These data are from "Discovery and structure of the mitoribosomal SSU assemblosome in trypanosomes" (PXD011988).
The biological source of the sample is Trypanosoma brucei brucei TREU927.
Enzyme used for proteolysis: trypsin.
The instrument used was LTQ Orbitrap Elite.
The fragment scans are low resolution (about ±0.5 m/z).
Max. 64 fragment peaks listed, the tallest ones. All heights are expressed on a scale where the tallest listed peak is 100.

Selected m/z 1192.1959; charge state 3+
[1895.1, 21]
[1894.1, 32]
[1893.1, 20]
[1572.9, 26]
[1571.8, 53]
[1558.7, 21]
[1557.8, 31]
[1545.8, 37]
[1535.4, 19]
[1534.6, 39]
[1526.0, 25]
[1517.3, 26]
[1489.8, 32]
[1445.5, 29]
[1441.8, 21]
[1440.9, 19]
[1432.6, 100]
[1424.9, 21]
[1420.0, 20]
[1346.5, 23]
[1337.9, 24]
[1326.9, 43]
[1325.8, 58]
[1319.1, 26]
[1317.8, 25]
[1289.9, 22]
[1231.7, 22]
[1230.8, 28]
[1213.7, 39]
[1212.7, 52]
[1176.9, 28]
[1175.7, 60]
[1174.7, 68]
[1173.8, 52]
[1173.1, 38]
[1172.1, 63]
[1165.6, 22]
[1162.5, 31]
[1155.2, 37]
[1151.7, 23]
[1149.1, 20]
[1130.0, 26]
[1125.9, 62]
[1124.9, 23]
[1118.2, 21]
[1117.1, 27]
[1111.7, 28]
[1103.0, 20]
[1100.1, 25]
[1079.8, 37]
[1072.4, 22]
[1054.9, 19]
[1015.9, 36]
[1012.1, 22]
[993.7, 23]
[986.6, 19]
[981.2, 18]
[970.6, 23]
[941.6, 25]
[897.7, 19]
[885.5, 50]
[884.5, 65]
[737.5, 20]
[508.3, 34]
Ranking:
  LFAEHNNDSSDSDLHGTYMDITNIFNDFRW | high
Mods: none; Molecular formula: C157H220N42O53S; Monoisotopic mass: 3573.5532 Da; Intensity explained: 46%; Bonds covered: 15 of 29; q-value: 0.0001
Fragment assignments:
[1895.1, 21] ?
[1894.1, 32] ?
[1893.1, 20] ?
[1572.9, 26] y(12) iso1
[1571.8, 53] y(12)
[1558.7, 21] ?
[1557.8, 31] y(26)(2+)
[1545.8, 37] b(14)
[1535.4, 19] ?
[1534.6, 39] b(27)(2+)
[1526.0, 25] ?
[1517.3, 26] ?
[1489.8, 32] ?
[1445.5, 29] ?
[1441.8, 21] y(11) iso1
[1440.9, 19] y(11)
[1432.6, 100] b(13)
[1424.9, 21] ?
[1420.0, 20] b(25)(2+)
[1346.5, 23] b(24)(2+)
[1337.9, 24] ?
[1326.9, 43] y(10) iso1
[1325.8, 58] y(10)
[1319.1, 26] ?
[1317.8, 25] y(22)(2+)
[1289.9, 22] b(23)(2+)
[1231.7, 22] ?
[1230.8, 28] y(20)(2+)
[1213.7, 39] y(9) iso1
[1212.7, 52] y(9)
[1176.9, 28] ?
[1175.7, 60] ?
[1174.7, 68] ?
[1173.8, 52] ?
[1173.1, 38] ?
[1172.1, 63] ?
[1165.6, 22] ?
[1162.5, 31] ?
[1155.2, 37] ?
[1151.7, 23] ?
[1149.1, 20] ?
[1130.0, 26] y(18)(2+)
[1125.9, 62] b(20)(2+)
[1124.9, 23] ?
[1118.2, 21] ?
[1117.1, 27] ?
[1111.7, 28] y(8)
[1103.0, 20] ?
[1100.1, 25] ?
[1079.8, 37] ?
[1072.4, 22] y(17)(2+) or b(28)(3+)
[1054.9, 19] ?
[1015.9, 36] y(16)(2+)
[1012.1, 22] ?
[993.7, 23] ?
[986.6, 19] ?
[981.2, 18] ?
[970.6, 23] ?
[941.6, 25] b(8)
[897.7, 19] ?
[885.5, 50] ?
[884.5, 65] y(6)
[737.5, 20] y(5)
[508.3, 34] y(3)